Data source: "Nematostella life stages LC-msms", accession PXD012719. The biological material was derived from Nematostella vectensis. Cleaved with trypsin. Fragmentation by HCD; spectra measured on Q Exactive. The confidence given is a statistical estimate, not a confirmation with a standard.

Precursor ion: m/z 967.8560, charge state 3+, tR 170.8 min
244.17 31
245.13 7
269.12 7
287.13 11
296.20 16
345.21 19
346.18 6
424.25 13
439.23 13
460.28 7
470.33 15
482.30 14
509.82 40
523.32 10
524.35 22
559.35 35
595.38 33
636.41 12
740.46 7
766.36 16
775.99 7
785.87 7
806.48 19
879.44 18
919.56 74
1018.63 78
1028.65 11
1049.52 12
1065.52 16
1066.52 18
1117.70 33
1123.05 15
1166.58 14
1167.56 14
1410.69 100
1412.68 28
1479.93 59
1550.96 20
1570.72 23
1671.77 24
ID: LPTLVAPGGIVVLTC(+57.02)PFTWLEEYTPK
Posterior probability: 0.98
Mods: carbamidomethylation on C15 | Chemical formula: C138H213N29O37S | Bonds covered: 15 of 25 | Neutral mass: 2900.546 Da
Fragment assignments: 244.17 -> y2 | 245.13 -> int(PF) | 345.21 -> y3 | 346.18 -> int(PFT) | 424.25 -> int(PGGIV) | 482.30 -> int(PTLVA) | 523.32 -> int(PGGIVV) | 524.35 -> b5 | 595.38 -> b6 | 766.36 -> y6 | 785.87 -> y12++ | 806.48 -> b9 | 879.44 -> y7 | 919.56 -> b10 | 1018.63 -> b11 | 1065.52 -> y8 | 1117.70 -> b12 | 1166.58 -> y9 | 1410.69 -> y11 | 1570.72 -> y12 | 1671.77 -> y13
Likely co-fragmented peptide: ANTVAPLQIVQAFLPLLK (2+), giving 287.13 -> b3 | 470.33 -> y4 | 1028.65 -> y9 | 1479.93 -> y13 | 1550.96 -> y14